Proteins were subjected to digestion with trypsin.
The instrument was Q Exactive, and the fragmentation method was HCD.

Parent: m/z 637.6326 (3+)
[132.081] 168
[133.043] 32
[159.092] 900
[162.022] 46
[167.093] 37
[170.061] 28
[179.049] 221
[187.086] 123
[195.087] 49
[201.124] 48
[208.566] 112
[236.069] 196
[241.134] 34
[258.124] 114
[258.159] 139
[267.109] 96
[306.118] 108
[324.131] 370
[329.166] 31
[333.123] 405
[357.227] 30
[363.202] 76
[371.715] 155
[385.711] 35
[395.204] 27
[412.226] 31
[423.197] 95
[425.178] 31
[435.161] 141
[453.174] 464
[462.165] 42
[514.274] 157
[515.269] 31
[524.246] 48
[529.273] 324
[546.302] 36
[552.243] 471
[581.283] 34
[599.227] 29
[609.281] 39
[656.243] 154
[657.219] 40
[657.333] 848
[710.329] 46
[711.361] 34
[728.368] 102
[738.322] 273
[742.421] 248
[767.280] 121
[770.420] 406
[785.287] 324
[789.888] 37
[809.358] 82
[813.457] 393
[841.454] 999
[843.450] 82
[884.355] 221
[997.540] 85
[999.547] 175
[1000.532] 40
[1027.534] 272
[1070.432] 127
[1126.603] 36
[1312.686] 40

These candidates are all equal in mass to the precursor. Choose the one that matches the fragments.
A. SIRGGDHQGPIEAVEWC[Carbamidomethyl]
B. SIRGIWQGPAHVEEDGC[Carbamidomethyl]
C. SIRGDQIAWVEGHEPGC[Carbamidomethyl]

Answer: C
The number of matched b and y ions is 3 for A, 6 for B and 22 for C.

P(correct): 99%
Ion assignments: 133.043 -> imm(C(cam)); 159.092 -> imm(W); 167.093 -> int(GH-CO); 179.049 -> y1+; 195.087 -> int(GH); 201.124 -> b2+; 236.069 -> y2+; 258.124 -> int(AW); 267.109 -> int(HE); 306.118 -> int(EGH-H2O); 324.131 -> int(EGH); 329.166 -> b6++; 333.123 -> y3+; 357.227 -> b3+; 385.711 -> b7++; 412.226 -> b8-H2O++; 423.197 -> int(VEGH); 453.174 -> int(EGHE); 462.165 -> y4+; 514.274 -> b9++; 529.273 -> b5+; 599.227 -> y5+; 656.243 -> y6+; 657.333 -> b6+; 742.421 -> a7+; 767.280 -> y7-H2O+; 770.420 -> b7+; 785.287 -> y7+; 789.888 -> b14++; 813.457 -> a8+; 841.454 -> b8+; 884.355 -> y8+; 1027.534 -> b9+; 1070.432 -> y9+; 1126.603 -> b10+; 1312.686 -> b12+